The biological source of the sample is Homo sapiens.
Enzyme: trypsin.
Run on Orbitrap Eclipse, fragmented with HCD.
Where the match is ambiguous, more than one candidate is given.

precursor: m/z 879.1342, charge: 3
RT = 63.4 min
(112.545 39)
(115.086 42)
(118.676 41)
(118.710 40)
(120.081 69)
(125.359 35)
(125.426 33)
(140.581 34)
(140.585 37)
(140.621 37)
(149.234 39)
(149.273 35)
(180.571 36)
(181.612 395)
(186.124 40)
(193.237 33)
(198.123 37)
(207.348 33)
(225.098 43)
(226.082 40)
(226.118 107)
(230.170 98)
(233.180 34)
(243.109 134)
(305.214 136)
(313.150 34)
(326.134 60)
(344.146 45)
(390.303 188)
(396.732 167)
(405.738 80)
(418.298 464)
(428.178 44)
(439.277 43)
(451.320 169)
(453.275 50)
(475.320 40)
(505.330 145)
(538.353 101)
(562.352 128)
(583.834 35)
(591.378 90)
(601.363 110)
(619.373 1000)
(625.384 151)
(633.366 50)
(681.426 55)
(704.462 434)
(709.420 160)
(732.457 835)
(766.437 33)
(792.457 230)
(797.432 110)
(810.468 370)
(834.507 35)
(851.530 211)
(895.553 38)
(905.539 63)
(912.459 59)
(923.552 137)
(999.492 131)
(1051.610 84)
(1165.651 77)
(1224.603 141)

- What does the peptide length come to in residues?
  The peptide has 19 residues.

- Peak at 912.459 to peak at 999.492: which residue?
  Between the peaks lies a gap of 87.033, matching serine (S), for which the residue mass is 87.032.

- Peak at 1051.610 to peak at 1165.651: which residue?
  The interval measures 114.041 and matches asparagine (N), residue mass 114.043.

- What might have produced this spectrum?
  (+304.21)-IGSFTIQNVFPQSDGDSSK(+304.21)
Confidence: firm, 99%

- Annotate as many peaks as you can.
  120.08: Imm-F | 305.21: intact tag | 313.15: internal PQS | 390.30: a1 | 418.30: b1 | 428.18: internal PQSD | 451.32: y1 | 475.32: b2 | 538.35: y2 | 562.35: b3 | 625.38: y3 | 681.43: a4 | 709.42: b4 | 792.46: b5-H2O | 797.43: y5 | 810.47: b5 | 895.55: a6 | 905.54: b6-H2O | 912.46: y6 | 923.55: b6 | 999.49: y7 | 1051.61: b7 | 1165.65: b8 | 1224.60: y9

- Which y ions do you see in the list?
  y1, y2, y3, y5, y6, y7 and y9.

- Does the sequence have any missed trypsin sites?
  None were missed.

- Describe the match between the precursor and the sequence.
  m/z calculated: 879.1335. Resulting error: +0.8 ppm.